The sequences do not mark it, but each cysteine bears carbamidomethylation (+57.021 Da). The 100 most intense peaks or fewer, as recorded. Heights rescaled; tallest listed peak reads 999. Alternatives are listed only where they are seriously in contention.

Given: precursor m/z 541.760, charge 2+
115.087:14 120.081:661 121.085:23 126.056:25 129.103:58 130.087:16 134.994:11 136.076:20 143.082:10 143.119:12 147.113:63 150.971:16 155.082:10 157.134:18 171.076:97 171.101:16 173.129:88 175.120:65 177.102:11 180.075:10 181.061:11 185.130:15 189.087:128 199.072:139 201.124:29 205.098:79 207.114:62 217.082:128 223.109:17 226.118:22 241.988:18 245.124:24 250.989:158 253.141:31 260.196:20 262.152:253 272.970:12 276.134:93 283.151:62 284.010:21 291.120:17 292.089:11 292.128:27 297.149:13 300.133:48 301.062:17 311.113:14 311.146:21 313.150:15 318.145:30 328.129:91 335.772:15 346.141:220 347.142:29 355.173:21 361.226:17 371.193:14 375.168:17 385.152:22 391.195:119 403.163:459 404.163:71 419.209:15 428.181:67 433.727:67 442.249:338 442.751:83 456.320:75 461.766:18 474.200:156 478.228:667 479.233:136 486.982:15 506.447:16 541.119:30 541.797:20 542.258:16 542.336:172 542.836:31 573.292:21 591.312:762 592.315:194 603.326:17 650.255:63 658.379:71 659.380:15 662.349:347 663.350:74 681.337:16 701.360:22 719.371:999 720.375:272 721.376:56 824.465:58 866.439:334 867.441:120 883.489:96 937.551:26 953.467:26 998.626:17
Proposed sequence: Q(+0.98)SFGALSESR (confidence 99%)
PTMs: deamidation on Q1 | Formula: C45H71N13O18 | Monoisotopic mass: 1081.5040 Da | Share of listed intensity explained: 73% | Cleavages seen: 9 of 9 | Source protein: E3 ubiquitin-protein ligase RNF13 (RNF13, O43567) | Neutral mass: 1081.505 Da
Peak identities: imm F (120.081) | imm F 13C (121.085) | AL-CO internal (157.134) | LS-CO internal (173.129) | y1 (175.120) | FG-CO internal (177.102) | AL internal (185.130) | a2 (189.087) | b2-H2O (199.072) | LS internal (201.124) | FG internal (205.098) | b2 (217.082) | y2-NH3 (245.124) | y2 (262.152) | FGA internal (276.134) | SFG internal (292.128) | b3-H2O (346.141) | b3-H2O 13C (347.142) | y3 (391.195) | b4-H2O (403.163) | b4-H2O 13C (404.163) | y8²⁺ (433.727) | b5-H2O (474.200) | y4 (478.228) | y4 13C (479.233) | y5 (591.312) | y5 13C (592.315) | y6 (662.349) | y6 13C (663.350) | y7-H2O (701.360) | y7 (719.371) | y7 13C (720.375) | y7 13C2 (721.376) | y8 (866.439) | y8 13C (867.441) | y9 (953.467)

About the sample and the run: Derived from Homo sapiens. Fragmentation: HCD.